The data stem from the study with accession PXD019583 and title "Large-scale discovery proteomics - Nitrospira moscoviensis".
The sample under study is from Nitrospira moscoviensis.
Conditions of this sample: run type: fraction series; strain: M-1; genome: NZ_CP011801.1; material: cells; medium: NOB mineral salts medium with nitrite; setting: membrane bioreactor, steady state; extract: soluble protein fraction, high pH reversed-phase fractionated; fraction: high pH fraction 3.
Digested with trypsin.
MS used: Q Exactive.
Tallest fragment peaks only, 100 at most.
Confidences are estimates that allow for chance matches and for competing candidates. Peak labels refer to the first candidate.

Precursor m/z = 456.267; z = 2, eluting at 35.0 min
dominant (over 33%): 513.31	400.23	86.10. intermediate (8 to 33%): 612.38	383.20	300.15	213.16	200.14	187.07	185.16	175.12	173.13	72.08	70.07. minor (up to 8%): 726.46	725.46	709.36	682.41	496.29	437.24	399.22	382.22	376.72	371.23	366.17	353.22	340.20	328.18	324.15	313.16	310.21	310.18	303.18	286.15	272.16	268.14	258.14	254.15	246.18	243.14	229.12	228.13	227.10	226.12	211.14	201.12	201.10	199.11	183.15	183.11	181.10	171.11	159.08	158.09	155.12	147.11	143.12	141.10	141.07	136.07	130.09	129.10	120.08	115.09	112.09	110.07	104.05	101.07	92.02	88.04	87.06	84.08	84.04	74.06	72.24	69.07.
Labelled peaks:
70.07,Imm-P
72.08,Imm-V
84.04,Imm-Q-NH3
86.10,Imm-L/I
88.04,Imm-D
101.07,Imm-Q
112.09,Imm-R-NH3
158.09,y1-NH3
159.08,a2
175.12,y1
183.15,internal IP-CO
185.16,internal LV-CO
187.07,b2
201.12,internal DL-CO
211.14,internal IP
213.16,internal LV
226.12,internal PQ
229.12,internal DL
272.16,a3
286.15,y2-NH3
300.15,b3
303.18,y2
310.21,internal VIP
328.18,internal DLV
371.23,a4
382.22,y3-H2O
383.20,y3-NH3
399.22,b4
400.23,y3
496.29,y4-NH3
513.31,y4
612.38,y5
725.46,y6
Rank 1: ADLVIPQR
Posterior probability: 99%
Modified residues: none
Elemental formula: C40H70N12O12
Calculated mass: 910.5236 Da
Matched intensity: 75%
Cleavages seen: 6 of 7
Protein: MPN domain-containing protein (NITMOv2_2403, A0A0K2GCZ1)
Precursor neutral mass: 910.519 Da
Order taken from the database: A1-D2